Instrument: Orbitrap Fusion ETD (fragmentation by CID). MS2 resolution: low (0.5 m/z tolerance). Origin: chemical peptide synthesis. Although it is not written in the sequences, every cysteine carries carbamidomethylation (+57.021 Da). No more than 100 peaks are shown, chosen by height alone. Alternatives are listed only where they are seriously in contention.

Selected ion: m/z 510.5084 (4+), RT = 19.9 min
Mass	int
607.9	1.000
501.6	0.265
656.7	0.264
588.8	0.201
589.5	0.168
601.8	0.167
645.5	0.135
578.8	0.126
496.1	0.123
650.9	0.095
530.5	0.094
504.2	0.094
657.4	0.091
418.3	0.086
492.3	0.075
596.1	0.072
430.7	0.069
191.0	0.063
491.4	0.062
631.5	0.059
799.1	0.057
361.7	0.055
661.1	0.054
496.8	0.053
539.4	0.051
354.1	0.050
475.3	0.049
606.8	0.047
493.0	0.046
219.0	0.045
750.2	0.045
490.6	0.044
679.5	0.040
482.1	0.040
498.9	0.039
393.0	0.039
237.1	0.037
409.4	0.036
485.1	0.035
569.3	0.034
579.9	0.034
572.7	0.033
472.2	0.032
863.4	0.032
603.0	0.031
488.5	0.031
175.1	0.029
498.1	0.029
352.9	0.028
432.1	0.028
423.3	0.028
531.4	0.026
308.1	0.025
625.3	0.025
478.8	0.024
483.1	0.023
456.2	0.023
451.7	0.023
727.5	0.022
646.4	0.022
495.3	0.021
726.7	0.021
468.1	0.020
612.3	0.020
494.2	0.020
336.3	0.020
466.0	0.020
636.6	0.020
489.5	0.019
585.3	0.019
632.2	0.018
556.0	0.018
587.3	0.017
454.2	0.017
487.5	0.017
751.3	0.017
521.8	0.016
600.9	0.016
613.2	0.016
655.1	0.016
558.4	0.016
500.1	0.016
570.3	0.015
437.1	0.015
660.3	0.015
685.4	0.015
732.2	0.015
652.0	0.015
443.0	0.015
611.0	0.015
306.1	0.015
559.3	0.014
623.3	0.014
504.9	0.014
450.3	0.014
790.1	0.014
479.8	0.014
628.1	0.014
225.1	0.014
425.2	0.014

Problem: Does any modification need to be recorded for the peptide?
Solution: Modifications to report: none.

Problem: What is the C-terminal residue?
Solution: E, glutamate.

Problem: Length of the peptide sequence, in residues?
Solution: 18 residues.

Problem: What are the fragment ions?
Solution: b2 219.0, y9-H2O++ 530.5, y15+++ or b15+++ 578.8, y10++ 588.8, y16-H2O+++ 601.8, y16+++ 607.9, y11++ 645.5, y17+++ 656.7, b7 750.2, b7 iso1 751.3, b8 863.4

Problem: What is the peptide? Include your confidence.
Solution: AFSHGSYLVQHQKIHTGE
Conf.: secure

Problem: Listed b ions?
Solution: b2, b7 and b8.

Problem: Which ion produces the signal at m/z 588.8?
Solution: The peak at m/z 588.8 is assigned to y10++, which represents the last 10 residues (VQHQKIHTGE), charge 2+.

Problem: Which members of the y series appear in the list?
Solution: y10, y11, y16 and y17.